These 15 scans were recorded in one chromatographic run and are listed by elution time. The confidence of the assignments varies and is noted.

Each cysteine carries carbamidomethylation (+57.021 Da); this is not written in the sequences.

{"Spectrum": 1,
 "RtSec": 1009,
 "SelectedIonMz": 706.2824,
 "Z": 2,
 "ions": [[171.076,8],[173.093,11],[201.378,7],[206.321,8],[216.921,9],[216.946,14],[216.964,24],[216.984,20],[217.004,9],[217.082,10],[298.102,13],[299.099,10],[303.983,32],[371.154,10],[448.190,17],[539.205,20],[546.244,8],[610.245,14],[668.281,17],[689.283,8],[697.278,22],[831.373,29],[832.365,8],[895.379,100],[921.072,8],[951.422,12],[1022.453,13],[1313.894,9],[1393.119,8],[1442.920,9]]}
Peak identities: 539.205 (y4), 610.245 (y5), 697.278 (y6), 895.379 (y8), 448.190 (y8++), 546.244 (y5-CH4SO), 298.102 (b3-H2O), 173.093 (a2)
Best match: EADSNPTSAGM[Oxidation]CR [90%]
Calculated mass: 1410.5504 Da
Stretches of unproven order: E1-N5, P6-T7, G10-R13

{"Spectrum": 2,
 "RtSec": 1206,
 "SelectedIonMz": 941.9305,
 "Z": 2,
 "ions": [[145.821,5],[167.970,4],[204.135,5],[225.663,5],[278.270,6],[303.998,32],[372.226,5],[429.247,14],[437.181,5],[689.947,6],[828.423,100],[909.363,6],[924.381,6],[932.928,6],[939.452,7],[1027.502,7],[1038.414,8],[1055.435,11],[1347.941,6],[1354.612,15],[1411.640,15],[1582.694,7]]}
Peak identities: 204.135 (y2), 372.226 (y4), 429.247 (y5), 828.423 (y10), 1027.502 (y12), 1354.612 (y15), 1411.640 (y16), 1582.694 (y18), 1055.435 (b12), 939.452 (y11-NH3), 909.363 (b11-H2O), 1038.414 (b12-NH3), 932.928 (parent-H2O++)
Best match: AASAGNGPDDAQPGSSAGPAGK [90%]
Calculated mass: 1881.8453 Da
Stretches of unproven order: A1-A4, G5-N6, P8-D10, A11-Q12, P13-A17, P19-A20, G21-K22

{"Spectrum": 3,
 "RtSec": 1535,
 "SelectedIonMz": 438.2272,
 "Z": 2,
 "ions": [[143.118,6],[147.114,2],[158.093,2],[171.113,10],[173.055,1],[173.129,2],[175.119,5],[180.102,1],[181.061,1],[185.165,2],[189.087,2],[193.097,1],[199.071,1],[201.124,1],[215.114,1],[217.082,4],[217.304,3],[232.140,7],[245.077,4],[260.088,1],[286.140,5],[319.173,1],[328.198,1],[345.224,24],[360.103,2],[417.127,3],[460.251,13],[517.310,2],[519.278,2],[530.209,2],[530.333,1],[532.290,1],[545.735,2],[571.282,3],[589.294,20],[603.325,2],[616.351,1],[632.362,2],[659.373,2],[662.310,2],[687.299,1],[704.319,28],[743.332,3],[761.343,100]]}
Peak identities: 147.114 (y1), 530.333 (y5), 659.373 (y6), 217.082 (b2), 199.071 (b2-H2O), 189.087 (a2)
Best match: DTEVNIGK [70%]; or something else [30%]
Probable second peptide in the scan: IGDEDIGR, charge 2, m/z 437.72; its peaks: 171.113 (b2), 175.119 (y1), 232.140 (y2), 286.140 (b3), 345.224 (y3), 460.251 (y4), 530.209 (b5), 589.294 (y5), 704.319 (y6), 761.343 (y7)

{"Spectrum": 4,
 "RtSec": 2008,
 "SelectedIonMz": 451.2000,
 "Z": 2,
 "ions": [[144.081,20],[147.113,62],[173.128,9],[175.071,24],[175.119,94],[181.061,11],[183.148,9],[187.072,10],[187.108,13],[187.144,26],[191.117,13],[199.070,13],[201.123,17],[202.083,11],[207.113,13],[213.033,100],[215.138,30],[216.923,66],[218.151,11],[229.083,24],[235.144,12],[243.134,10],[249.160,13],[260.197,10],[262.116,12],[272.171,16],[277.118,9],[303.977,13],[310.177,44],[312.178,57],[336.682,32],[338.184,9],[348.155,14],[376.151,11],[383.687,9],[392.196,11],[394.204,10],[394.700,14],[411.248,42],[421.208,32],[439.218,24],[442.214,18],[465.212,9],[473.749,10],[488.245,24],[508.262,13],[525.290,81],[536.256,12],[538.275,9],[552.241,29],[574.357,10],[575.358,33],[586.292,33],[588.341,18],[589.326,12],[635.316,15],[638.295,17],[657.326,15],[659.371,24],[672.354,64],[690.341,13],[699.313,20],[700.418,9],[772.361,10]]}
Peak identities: 147.113 (y1), 310.177 (y2), 439.218 (y3), 586.292 (y4), 657.326 (y5), 772.361 (y6), 421.208 (y3-H2O)
Best match: EDAFEYK [90%]
Calculated mass: 900.3865 Da
Stretches of unproven order: none

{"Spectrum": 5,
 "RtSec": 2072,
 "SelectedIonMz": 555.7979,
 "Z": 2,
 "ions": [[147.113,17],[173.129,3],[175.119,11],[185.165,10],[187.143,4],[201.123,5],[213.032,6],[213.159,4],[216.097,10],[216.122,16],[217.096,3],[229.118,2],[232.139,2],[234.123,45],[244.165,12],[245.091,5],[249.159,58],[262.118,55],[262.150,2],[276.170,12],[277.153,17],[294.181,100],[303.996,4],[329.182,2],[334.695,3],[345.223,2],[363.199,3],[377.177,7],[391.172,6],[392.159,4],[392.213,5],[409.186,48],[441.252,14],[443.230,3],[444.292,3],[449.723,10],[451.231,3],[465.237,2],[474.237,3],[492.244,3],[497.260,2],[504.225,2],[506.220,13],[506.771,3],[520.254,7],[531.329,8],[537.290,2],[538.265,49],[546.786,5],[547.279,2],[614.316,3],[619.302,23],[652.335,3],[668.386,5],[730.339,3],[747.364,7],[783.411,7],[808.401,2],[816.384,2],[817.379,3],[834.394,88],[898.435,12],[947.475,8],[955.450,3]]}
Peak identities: 175.119 (y1), 232.139 (y2), 345.223 (y3), 444.292 (y4), 531.329 (y5), 668.386 (y6), 334.695 (y6++), 783.411 (y7), 392.213 (y7++), 898.435 (y8), 449.723 (y8++), 213.159 (b2), 497.260 (y9-H2O++), 185.165 (a2), 546.786 (parent-H2O++), 547.279 (parent-NH3++)
Best match: VLDDHSVIGR [90%]
Calculated mass: 1109.5829 Da
Stretches of unproven order: V1-L2

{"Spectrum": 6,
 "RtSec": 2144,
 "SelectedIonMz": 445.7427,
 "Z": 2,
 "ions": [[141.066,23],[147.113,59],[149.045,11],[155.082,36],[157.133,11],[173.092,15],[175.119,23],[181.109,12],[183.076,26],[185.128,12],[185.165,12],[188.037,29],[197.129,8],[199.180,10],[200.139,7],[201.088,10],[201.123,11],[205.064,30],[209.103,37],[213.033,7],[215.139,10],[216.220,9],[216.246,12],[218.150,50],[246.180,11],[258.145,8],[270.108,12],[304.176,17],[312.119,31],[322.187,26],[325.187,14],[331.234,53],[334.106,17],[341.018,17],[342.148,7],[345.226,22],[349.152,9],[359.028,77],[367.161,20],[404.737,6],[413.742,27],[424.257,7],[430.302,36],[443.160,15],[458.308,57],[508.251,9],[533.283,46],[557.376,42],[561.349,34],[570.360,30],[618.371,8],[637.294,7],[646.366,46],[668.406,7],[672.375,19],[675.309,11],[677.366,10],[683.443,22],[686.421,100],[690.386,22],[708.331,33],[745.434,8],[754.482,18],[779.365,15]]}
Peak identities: 175.119 (y1), 345.226 (y3), 458.308 (y4), 557.376 (y5), 686.421 (y6), 205.064 (b2), 334.106 (b3), 668.406 (y6-H2O), 141.066 (b2-CH4SO), 270.108 (b3-CH4SO), 413.742 (parent-CH4SO++)
Best match: GM[Oxidation]EVLAVR [99%]
Calculated mass: 889.4691 Da
Stretches of unproven order: G1-M2, A6-V7
Probable second peptide in the scan: HAIPNLVK, charge 2, m/z 446.27; its peaks: 147.113 (y1), 209.103 (b2), 246.180 (y2), 322.187 (b3), 533.283 (b5), 570.360 (y5), 646.366 (b6), 683.443 (y6), 745.434 (b7), 754.482 (y7)

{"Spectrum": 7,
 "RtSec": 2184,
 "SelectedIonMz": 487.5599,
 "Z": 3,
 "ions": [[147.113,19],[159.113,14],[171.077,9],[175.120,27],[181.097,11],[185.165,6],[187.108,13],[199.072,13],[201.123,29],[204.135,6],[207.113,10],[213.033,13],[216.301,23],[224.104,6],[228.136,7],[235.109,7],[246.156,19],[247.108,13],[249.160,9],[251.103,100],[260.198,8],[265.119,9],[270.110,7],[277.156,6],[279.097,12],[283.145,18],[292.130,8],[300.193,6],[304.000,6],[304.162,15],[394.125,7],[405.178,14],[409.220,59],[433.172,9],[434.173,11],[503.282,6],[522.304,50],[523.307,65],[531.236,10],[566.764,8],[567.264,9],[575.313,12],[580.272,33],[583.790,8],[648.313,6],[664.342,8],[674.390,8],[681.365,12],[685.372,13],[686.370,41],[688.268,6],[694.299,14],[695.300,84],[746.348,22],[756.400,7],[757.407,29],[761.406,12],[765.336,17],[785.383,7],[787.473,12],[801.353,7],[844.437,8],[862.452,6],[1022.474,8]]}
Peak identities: 147.113 (y1), 531.236 (y4), 694.299 (y5), 765.336 (y6), 1022.474 (y9), 566.764 (y10-H2O++), 283.145 (a2), 567.264 (y10-H2O++ iso1)
Best match: FYQSGLAYCHSK [90%]
Calculated mass: 1459.6554 Da
Stretches of unproven order: F1-Q3, S4-L6, C9-S11

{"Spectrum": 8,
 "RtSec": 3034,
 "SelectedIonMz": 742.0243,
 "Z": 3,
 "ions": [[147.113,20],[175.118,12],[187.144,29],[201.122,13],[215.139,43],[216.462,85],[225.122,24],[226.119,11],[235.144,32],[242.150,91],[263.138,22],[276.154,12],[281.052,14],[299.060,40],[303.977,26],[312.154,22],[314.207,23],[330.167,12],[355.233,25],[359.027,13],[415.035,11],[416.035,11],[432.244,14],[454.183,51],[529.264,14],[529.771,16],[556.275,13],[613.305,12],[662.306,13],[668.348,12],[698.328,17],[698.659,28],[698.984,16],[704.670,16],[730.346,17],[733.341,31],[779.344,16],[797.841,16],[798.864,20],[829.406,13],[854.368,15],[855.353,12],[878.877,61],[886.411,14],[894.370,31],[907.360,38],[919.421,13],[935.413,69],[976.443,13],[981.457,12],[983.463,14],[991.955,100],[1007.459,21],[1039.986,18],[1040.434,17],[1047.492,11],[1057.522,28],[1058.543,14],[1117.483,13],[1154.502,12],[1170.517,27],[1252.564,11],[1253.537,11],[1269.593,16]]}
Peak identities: 147.113 (y1), 276.154 (y2), 1117.483 (y9), 798.864 (y13++), 878.877 (y14++), 935.413 (y15++), 991.955 (y16++), 242.150 (b2), 355.233 (b3), 225.122 (b2-NH3), 668.348 (b6-NH3)
Best match: LQLLCGEHRPEDEEELEK [90%]
Calculated mass: 2223.0478 Da
Stretches of unproven order: L1-Q2, G6-R9, P10-L16

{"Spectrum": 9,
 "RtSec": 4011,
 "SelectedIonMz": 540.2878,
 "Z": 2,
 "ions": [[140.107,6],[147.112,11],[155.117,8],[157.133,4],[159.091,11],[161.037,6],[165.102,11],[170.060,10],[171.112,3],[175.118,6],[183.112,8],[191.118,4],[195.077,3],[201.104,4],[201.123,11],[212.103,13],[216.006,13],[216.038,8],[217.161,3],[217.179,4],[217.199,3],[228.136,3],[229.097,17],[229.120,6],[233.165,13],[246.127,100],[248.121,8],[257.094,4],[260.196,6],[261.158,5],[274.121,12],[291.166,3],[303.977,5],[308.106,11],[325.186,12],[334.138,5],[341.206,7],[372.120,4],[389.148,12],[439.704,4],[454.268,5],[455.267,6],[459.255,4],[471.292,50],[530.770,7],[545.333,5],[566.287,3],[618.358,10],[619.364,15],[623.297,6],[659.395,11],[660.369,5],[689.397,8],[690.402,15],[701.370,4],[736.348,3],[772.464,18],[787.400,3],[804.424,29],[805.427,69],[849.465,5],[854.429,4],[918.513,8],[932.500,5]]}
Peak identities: 175.118 (y1), 545.333 (y5), 659.395 (y6), 772.464 (y7), 932.500 (y8), 308.106 (b2)
Best match: FCINSVALR [90%]
Calculated mass: 1078.5593 Da
Stretches of unproven order: S5-L8

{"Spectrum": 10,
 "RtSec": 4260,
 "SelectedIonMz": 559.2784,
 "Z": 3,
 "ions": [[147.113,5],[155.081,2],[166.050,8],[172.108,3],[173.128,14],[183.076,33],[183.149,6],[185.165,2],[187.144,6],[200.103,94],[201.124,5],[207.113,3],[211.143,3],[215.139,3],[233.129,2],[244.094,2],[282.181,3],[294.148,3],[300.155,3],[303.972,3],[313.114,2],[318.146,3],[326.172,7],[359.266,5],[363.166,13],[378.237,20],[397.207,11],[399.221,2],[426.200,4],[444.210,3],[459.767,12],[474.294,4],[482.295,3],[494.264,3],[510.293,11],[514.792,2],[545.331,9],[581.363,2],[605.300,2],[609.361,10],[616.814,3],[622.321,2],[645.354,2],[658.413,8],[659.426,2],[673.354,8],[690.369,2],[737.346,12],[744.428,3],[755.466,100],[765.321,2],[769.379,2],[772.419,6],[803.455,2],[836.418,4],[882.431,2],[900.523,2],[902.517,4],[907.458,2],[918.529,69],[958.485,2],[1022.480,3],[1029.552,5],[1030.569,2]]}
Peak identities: 147.113 (y1), 294.148 (y2), 494.264 (y4), 622.321 (y5), 737.346 (y6), 836.418 (y7), 907.458 (y8), 1022.480 (y9), 616.814 (y11++), 201.124 (b2), 444.210 (b5), 769.379 (b8), 605.300 (y5-NH3), 673.354 (y6-CH4SO), 772.419 (y7-CH4SO), 958.485 (y9-CH4SO), 426.200 (b5-H2O), 173.128 (a2)
Best match: SLDGAPIDAVDQSLM[Oxidation]K [90%]
Calculated mass: 1674.8135 Da
Stretches of unproven order: S1-L2, D3-A5, P6-I7, S13-L14
Probable second peptide in the scan: AQYPIADLVK, charge 2, m/z 559.32; its peaks: 200.103 (b2), 359.266 (y3), 363.166 (b3), 474.294 (y4), 545.331 (y5), 658.413 (y6), 755.466 (y7), 918.529 (y8)

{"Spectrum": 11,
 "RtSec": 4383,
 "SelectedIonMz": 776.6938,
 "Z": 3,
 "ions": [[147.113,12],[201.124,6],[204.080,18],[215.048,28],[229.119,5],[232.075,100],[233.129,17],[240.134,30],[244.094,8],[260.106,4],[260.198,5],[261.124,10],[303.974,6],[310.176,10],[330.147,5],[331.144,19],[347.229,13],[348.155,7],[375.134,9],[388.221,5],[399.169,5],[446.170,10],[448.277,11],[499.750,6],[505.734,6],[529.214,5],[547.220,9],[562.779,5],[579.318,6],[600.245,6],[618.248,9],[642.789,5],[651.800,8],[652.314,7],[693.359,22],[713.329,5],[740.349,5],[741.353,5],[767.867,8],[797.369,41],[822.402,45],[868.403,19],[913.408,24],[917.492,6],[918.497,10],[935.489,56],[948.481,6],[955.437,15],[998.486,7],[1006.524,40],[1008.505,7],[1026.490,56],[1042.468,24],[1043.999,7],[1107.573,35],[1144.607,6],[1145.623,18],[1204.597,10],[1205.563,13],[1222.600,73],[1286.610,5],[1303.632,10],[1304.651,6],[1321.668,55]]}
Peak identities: 147.113 (y1), 310.176 (y2), 740.349 (y6), 797.369 (y7), 868.403 (y8), 955.437 (y9), 1042.468 (y10), 651.800 (y12++), 229.119 (b2), 913.408 (b8), 1026.490 (b9), 1286.610 (b11), 642.789 (y12-H2O++), 201.124 (a2), 330.147 (int PYS-H2O), 348.155 (int PYS)
Best match: IDFVAHDDIPYSSAGSDDIYK [99%]
Calculated mass: 2327.0594 Da
Stretches of unproven order: I1-D2, F3-D8, P10-Y11, S16-I19
Probable second peptide in the scan: ACVDTALENMTSLK, charge 2, m/z 776.87; its peaks: 232.075 (b2), 260.198 (y2), 331.144 (b3), 347.229 (y3), 446.170 (b4), 448.277 (y4), 547.220 (b5), 579.318 (y5), 693.359 (y6), 822.402 (y7), 935.489 (y8), 1006.524 (y9), 1107.573 (y10), 1222.600 (y11), 1321.668 (y12)

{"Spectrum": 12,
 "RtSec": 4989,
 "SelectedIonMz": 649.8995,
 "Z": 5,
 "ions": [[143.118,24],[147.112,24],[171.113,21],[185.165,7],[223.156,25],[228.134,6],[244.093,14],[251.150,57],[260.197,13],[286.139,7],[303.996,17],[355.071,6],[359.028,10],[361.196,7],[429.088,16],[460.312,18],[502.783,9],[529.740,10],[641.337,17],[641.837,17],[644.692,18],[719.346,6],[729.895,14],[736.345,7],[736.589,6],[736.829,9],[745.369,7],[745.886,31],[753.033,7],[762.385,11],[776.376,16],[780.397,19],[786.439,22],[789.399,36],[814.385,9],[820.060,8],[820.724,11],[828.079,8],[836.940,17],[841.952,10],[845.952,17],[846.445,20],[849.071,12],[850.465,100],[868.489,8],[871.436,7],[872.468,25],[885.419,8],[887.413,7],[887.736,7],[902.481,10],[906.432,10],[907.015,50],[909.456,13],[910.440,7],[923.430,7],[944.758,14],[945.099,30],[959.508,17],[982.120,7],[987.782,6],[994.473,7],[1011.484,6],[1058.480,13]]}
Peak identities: 1058.480 (y8), 529.740 (y8++), 814.385 (y13++), 776.376 (y19+++), 820.060 (y20+++), 849.071 (y21+++), 887.413 (y22+++), 906.432 (y23+++), 944.758 (y24+++), 171.113 (b2), 286.139 (b3), 994.473 (y8-CH4SO), 719.346 (y11-H2O++), 143.118 (a2), 945.099 (y24+++ iso1)
Best match: VADQDGDSMATREELTAFLHPEEFPHM[Oxidation]R [90%]
Calculated mass: 3244.4554 Da
Stretches of unproven order: V1-A2, A10-L15, T16-H20, P21-R28

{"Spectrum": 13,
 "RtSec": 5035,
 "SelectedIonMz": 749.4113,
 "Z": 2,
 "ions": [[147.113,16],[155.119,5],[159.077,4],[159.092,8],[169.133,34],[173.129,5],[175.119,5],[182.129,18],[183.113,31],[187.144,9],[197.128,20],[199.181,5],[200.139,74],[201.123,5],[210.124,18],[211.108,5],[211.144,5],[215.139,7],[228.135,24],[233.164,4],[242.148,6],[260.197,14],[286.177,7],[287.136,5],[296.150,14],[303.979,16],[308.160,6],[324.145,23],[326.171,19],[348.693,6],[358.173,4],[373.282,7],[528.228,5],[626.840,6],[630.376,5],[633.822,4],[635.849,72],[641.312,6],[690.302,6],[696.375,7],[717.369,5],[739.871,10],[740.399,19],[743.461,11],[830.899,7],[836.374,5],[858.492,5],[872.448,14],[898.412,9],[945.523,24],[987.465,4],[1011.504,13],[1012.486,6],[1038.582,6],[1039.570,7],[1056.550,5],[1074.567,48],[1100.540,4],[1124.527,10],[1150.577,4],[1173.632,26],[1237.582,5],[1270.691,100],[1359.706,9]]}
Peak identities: 147.113 (y1), 260.197 (y2), 373.282 (y3), 630.376 (y5), 743.461 (y6), 858.492 (y7), 945.523 (y8), 1074.567 (y9), 1173.632 (y10), 1270.691 (y11), 635.849 (y11++), 228.135 (b2), 1056.550 (y9-H2O), 626.840 (y11-H2O++), 210.124 (b2-H2O), 211.108 (b2-NH3), 308.160 (b3-NH3), 200.139 (a2), 740.399 (parent-H2O++), 169.133 (int VP-CO), 197.128 (int VP), 242.148 (int LQ), 326.171 (int PVE), 528.228 (int PVESD), 641.312 (int PVESDL)
Best match: QVPVESDLQEIIK [99%]
Calculated mass: 1496.8086 Da
Stretches of unproven order: Q1-V2, Q9-E10

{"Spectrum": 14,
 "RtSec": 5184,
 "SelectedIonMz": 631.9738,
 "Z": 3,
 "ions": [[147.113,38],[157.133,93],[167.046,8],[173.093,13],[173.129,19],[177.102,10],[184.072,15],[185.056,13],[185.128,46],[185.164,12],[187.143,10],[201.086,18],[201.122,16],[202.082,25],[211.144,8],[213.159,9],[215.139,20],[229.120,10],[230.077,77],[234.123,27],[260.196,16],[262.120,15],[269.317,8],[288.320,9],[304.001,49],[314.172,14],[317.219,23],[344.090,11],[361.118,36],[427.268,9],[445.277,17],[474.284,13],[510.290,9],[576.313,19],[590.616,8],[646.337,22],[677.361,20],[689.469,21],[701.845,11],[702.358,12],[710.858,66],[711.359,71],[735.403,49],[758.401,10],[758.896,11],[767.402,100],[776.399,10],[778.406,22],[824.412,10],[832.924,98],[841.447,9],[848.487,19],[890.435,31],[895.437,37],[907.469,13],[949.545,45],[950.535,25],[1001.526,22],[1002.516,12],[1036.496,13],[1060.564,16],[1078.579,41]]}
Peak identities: 147.113 (y1), 260.196 (y2), 317.219 (y3), 445.277 (y4), 576.313 (y5), 677.361 (y6), 778.406 (y7), 907.469 (y8), 1036.496 (y9), 646.337 (y11++), 710.858 (y12++), 767.402 (y13++), 832.924 (y14++), 890.435 (y15++), 230.077 (b2), 361.118 (b3), 427.268 (y4-H2O), 701.845 (y12-H2O++), 758.401 (y13-H2O++), 758.896 (y13-NH3++), 824.412 (y14-NH3++), 344.090 (b3-NH3), 202.082 (a2), 201.122 (int VE-CO), 229.120 (int VE), 711.359 (y12++ iso1)
Best match: NDMLERVEETTMQGLK [99%]
Calculated mass: 1892.8972 Da
Stretches of unproven order: R6-V7
Probable second peptide in the scan: ALETLNFDVIK, charge 2, m/z 631.85; its peaks: 185.128 (b2), 314.172 (b3), 735.403 (y6), 848.487 (y7), 1078.579 (y9)

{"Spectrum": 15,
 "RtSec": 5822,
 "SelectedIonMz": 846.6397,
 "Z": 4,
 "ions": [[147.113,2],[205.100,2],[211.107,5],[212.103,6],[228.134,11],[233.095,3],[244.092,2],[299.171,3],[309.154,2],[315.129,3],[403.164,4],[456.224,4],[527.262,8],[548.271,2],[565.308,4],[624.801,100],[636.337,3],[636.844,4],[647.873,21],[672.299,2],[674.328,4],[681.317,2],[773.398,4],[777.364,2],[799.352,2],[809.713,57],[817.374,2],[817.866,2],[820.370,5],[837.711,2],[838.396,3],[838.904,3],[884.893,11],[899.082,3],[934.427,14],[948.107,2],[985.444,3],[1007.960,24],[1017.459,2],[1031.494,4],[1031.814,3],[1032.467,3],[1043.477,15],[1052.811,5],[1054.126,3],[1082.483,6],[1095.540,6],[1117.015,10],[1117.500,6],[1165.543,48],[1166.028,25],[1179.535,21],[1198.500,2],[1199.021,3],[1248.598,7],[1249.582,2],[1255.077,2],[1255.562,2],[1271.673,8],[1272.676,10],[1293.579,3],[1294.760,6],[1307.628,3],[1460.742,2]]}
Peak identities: 147.113 (y1), 1095.540 (y9), 548.271 (y9++), 681.317 (y11++), 799.352 (y20+++), 1255.077 (y21++), 899.082 (y22+++), 948.107 (y23+++), 1052.811 (y26+++), 228.134 (b2), 299.171 (b3), 1007.960 (y17-H2O++), 211.107 (b2-NH3), 672.299 (b6-NH3)
Best match: VQADQFWLSFEGRPMDDEHPLEEYGLM[Oxidation]K [90%]
Calculated mass: 3382.5275 Da
Stretches of unproven order: V1-Q2, D4-Q5, S9-D17, E18-H19, P20-M27

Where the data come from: The sample material stems from Bos taurus. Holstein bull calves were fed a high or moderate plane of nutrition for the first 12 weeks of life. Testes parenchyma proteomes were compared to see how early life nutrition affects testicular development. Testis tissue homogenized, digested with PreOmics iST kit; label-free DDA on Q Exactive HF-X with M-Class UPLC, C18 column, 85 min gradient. Conditions of this sample: material: testes parenchyma. Proteins were subjected to digestion with trypsin. Fragmentation mode: HCD.